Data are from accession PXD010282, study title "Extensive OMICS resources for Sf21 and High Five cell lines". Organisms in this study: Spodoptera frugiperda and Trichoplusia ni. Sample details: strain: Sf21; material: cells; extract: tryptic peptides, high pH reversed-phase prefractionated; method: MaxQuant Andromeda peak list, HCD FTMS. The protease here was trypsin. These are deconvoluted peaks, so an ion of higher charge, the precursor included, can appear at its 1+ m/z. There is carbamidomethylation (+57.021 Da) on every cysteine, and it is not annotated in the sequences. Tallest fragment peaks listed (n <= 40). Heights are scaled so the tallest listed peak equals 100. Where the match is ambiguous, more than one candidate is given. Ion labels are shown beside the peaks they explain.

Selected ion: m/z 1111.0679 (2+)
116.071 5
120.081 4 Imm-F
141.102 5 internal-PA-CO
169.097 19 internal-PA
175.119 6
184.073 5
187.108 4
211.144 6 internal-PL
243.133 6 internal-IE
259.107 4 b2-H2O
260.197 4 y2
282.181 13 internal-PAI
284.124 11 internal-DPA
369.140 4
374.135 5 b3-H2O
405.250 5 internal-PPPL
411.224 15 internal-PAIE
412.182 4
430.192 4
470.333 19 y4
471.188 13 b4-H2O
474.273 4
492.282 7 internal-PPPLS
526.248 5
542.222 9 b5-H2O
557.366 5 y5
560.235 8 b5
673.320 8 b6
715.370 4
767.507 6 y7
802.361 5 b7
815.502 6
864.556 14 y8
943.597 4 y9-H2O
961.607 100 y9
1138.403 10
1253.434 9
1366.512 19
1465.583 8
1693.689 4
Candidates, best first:
#1 EFDPAIEIDDDPPPLSPLIK	very likely
Modified residues: none
Calculated monoisotopic mass: 2220.1202 Da
Precursor error: +0.5 ppm
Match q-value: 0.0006
Order not shown by the fragments: E1-A5, I8-D11, P14-L15, P17-L18, I19-K20